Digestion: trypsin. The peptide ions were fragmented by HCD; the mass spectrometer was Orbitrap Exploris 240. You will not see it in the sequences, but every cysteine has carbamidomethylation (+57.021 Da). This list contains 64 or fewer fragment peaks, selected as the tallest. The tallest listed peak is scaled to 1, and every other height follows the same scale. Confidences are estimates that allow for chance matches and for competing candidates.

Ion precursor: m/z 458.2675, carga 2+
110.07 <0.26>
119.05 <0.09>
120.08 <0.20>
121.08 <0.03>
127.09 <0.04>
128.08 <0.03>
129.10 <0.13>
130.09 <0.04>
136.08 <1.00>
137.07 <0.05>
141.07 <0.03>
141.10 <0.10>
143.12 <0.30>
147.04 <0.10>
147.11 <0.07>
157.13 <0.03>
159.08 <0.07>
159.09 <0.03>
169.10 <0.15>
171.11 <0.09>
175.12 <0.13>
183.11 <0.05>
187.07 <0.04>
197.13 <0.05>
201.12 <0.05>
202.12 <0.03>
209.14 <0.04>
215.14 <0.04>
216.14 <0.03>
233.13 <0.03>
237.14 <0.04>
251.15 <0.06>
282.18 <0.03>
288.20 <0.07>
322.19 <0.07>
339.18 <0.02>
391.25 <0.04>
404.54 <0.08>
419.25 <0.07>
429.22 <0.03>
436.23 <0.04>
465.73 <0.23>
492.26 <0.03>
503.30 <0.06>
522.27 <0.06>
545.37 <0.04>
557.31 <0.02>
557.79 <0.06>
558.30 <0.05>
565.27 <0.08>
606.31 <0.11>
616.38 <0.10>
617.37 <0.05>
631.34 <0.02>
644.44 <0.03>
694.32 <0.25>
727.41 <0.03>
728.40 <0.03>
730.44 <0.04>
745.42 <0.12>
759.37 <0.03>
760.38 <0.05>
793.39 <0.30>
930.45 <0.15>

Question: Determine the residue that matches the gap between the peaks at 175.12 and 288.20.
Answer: The match is leucine or isoleucine (L/I): gap 113.08, residue mass 113.08.

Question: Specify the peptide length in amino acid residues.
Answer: A total of 8 residues.

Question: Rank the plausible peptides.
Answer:
- GLELNTLR, 0.99

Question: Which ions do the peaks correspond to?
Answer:
143.12	a2
175.12	y1
745.42	y6
616.38	y5
171.11	b2
288.20	y2
503.30	y4
728.40	y6-NH3
727.41	y6-H2O

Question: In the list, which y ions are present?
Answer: y1, y2, y4, y5 and y6.

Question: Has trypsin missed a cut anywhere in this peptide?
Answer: No, none.

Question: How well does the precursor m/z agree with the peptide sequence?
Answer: Compared with the calculated m/z (458.2665), the error amounts to +2.1 ppm.

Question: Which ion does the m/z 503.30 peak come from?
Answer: The ion y4 accounts for m/z 503.30: the last 4 residues (NTLR), charge 1+.